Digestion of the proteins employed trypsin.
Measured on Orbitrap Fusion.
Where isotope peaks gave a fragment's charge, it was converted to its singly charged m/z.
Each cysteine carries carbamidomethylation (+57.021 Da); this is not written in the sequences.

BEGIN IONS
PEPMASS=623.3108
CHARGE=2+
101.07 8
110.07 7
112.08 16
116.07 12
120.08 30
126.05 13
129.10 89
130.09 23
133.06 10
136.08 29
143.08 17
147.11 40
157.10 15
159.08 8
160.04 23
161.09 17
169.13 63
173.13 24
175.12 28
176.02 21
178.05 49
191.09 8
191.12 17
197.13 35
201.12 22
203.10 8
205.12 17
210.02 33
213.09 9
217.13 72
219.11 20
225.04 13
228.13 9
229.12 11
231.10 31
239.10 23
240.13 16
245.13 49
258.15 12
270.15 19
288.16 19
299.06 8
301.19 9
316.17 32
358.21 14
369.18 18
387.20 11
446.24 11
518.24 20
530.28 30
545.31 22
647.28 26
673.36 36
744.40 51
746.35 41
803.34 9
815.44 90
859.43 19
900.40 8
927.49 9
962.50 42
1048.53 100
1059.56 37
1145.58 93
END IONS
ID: GVTELVECGPGK
Match probability: 0.99
Elemental formula: C52H88N14O19S; Precursor mass error: -0.0 ppm; Share of listed intensity explained: 20%; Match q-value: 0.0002; Neutral mass: 1244.607 Da
Peaks accounted for:
  147.11 y1 +K
  301.19 y3 +PG
  358.21 y4 +G
  518.24 y5 +C
  647.28 y6 +E
  746.35 y7 +V
  859.43 y8 +L
  157.10 b2 +GV
  258.15 b3 +T
  130.09 y1-NH3
  240.13 b3-H2O
  369.18 b4-H2O
  129.10 a2